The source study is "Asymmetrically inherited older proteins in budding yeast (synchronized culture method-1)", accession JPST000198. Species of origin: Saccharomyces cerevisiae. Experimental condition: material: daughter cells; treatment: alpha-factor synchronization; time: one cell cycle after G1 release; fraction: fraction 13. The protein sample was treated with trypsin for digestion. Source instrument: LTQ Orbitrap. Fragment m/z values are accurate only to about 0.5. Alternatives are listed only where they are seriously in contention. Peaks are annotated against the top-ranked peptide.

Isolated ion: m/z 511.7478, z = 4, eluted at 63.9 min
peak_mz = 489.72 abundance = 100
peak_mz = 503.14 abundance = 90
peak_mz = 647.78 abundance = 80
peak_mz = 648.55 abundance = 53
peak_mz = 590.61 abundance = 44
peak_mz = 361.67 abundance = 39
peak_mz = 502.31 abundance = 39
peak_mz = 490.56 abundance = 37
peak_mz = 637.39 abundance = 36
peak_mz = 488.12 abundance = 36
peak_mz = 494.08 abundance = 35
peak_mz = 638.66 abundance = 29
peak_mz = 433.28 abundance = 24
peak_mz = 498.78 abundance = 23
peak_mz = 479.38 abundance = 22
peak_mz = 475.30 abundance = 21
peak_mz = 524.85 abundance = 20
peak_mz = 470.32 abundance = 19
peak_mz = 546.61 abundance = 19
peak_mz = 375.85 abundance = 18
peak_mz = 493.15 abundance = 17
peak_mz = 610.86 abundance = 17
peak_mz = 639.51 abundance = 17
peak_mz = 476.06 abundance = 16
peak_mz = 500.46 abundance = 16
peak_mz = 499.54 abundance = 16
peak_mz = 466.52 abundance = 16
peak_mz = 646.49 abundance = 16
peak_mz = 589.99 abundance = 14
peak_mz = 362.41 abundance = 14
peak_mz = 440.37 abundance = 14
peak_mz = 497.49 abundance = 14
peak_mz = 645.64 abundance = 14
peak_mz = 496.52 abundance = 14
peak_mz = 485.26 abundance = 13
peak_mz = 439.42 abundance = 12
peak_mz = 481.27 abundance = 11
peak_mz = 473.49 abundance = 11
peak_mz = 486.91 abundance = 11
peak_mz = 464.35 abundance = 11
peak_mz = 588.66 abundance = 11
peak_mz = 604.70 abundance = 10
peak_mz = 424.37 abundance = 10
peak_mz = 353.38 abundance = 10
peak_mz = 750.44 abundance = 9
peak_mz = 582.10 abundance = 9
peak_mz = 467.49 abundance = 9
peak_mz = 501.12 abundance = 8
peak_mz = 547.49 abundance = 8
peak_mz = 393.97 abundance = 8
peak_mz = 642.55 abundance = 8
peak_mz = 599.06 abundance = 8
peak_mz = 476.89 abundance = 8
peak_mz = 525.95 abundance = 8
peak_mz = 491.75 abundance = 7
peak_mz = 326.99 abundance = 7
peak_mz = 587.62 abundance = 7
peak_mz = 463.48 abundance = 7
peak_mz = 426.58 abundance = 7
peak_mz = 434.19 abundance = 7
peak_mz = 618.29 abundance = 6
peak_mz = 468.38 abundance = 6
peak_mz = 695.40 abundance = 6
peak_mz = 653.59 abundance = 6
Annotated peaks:
- y8^2, 489.72
- y10^2, 590.61
- y11^2, 647.78
- b6, 637.39
- b7, 750.44
- b7^2, 375.85
- b8^2, 433.28
Sequences that fit:
1. TIHIGDIDSNPC[Carbamidomethyl]C[Carbamidomethyl]GTHLK[Label:13C(6)] (confident, 99%)
Mods: carbamidomethylation on C12, carbamidomethylation on C13 and a heavy SILAC label on K18
Chemical formula: C78[13C]6H136N26O29S2
Calculated monoisotopic mass: 2042.9609 Da
Mass error: +0.6 ppm
Cleavages seen: 4 of 17
Protein: Putative alanyl-tRNA editing protein alaX (YNL040W, P53960)
Position in protein: 229-246
Organism: Saccharomyces cerevisiae
Order not fixed by the main ion series: T1-D6, S9-N10, P11-K18